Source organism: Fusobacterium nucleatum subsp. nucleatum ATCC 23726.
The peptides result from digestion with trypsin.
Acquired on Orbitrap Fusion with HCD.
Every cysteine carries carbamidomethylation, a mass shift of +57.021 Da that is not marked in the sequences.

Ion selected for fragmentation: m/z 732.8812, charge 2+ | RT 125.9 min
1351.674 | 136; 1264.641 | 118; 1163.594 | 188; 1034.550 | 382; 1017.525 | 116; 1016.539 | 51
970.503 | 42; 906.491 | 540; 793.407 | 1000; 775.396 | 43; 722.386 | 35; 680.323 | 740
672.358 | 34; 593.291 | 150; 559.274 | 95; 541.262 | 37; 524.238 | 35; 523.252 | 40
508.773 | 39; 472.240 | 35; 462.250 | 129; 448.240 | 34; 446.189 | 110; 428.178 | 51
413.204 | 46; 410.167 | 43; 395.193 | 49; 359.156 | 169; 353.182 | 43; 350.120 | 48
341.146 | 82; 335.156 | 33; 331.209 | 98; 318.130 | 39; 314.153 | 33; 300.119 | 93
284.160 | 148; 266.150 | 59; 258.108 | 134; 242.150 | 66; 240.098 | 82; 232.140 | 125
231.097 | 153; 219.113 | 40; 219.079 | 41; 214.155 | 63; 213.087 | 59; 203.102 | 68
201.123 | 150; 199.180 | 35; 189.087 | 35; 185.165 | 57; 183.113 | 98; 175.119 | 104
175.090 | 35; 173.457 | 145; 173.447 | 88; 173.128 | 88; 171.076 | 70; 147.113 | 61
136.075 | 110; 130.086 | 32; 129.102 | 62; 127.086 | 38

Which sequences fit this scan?
ISTEQIISMMVGR
Confidence in the match: 0.99

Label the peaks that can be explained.
175.119 y1; 232.140 y2; 331.209 y3; 462.250 y4; 593.291 y5; 680.323 y6; 793.407 y7; 906.491 y8; 1034.550 y9; 1163.594 y10; 1264.641 y11; 1351.674 y12; 201.123 b2; 559.274 b5; 672.358 b6; 775.396 y7-H2O; 1016.539 y9-H2O; 1017.525 y9-NH3; 508.773 y9-H2O(2+); 183.113 b2-H2O; 284.160 b3-H2O; 413.204 b4-H2O; 541.262 b5-H2O; 173.128 a2; 171.076 internal-ST-H2O; 189.087 internal-ST; 203.102 internal-TE-CO; 213.087 internal-TE-H2O; 214.155 internal-QI-CO; 219.079 internal-SM; 231.097 internal-TE; 240.098 internal-EQ-H2O; 242.150 internal-QI; 258.108 internal-EQ; 300.119 internal-STE-H2O; 318.130 internal-STE; 341.146 internal-TEQ-H2O; 350.120 internal-SMM; 359.156 internal-TEQ; 446.189 internal-STEQ; 472.240 internal-TEQI

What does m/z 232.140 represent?
Identity of m/z 232.140: y2 - the last 2 residues (GR), charge 1+.

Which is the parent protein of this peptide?
Galactose/methyl galactoside import ATP-binding protein MglA (mglA, Q8REE1), residues 230 to 242.